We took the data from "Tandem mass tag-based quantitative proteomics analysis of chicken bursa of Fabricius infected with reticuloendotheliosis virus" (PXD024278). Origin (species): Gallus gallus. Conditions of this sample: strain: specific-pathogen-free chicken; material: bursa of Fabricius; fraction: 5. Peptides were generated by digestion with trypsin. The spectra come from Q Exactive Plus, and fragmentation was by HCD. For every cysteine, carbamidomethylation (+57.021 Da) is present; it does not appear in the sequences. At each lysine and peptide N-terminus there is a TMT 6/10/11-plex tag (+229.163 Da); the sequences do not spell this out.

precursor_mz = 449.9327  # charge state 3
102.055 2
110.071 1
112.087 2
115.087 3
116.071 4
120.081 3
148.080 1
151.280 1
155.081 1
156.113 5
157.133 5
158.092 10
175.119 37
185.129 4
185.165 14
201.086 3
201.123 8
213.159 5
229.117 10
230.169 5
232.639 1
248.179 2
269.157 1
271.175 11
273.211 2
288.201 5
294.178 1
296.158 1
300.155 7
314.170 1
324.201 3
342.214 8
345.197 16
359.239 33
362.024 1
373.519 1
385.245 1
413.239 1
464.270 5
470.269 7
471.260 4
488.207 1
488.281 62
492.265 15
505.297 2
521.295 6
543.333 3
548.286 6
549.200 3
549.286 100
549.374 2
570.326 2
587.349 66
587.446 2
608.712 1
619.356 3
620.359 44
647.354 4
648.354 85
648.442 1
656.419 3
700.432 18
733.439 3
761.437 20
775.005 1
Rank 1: DFGVIVEALR (high, 99%)
PTMs: only the fixed ones; Molecular formula: C59[13C]4H103N14[15N]O17; Explained intensity: 91%; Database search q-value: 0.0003; Residues whose order the peaks leave open: none
Peak labels: y1 175.119; y2 288.201; y3 359.239; y4 488.281; y5 587.349; y5++ 294.178; y6 700.432; b1 345.197; b2 492.265; b3 549.286; b4 648.354; b5 761.437; y1-NH3 158.092; y2-NH3 271.175; y3-NH3 342.214; y4-H2O 470.269; y4-NH3 471.260; y5-NH3 570.326; a2 464.270; a3 521.295; a4 620.359; a5 733.439; int AL-CO 157.133; int AL 185.129; int VI-CO 185.165; int EA 201.086; int VE-CO 201.123; int VI 213.159; int VE 229.117; int EAL-H2O 296.158; int VEA 300.155; int EAL 314.170; int IVEA 413.239; imm E 102.055; imm R-NH3 112.087; imm F 120.081; tag ion 230.169